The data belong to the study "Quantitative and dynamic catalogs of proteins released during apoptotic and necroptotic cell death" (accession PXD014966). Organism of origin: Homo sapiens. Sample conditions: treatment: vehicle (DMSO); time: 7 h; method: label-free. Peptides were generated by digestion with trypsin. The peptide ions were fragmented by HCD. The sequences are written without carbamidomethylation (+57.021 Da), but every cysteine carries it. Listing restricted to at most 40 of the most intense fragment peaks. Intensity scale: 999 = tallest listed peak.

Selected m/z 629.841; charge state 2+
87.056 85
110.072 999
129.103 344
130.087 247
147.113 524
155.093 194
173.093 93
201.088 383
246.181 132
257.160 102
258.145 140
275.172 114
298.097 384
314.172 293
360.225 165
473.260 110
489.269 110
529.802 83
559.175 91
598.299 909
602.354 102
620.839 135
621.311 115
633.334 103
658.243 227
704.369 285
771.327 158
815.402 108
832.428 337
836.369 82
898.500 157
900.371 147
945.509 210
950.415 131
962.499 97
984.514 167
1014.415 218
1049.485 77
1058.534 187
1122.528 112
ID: EALLQASRDQK (confidence 99%)
Mods: none
Chemical formula: C52H91N17O19
Explained intensity: 44%
Cleavages seen: 7 of 10
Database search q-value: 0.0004
Protein match: Moesin (MSN, P26038)
Protein's organism: Homo sapiens
Observed mass: 1257.667 Da
Residues the ladder does not order: E1-A2, S7-D9
What each peak is: {"147.113": "y1", "275.172": "y2", "633.334": "y5", "704.369": "y6", "832.428": "y7", "945.509": "y8", "473.260": "y8++", "529.802": "y9++", "201.088": "b2", "314.172": "b3", "984.514": "b9", "129.103": "y1-H2O", "130.087": "y1-NH3", "257.160": "y2-H2O", "258.145": "y2-NH3", "815.402": "y7-NH3", "173.093": "a2", "620.839": "precursor-H2O++"}
Apparently also in the isolation window: HCNM(ox)VLENVK/2 at m/z 630.30, with y2 246.181, b2 298.097, y3 360.225, y4 489.269, b4 559.175, y5 602.354, b5 658.243, b6 771.327, b7 900.371, y8 962.499, b8 1014.415, y9 1122.528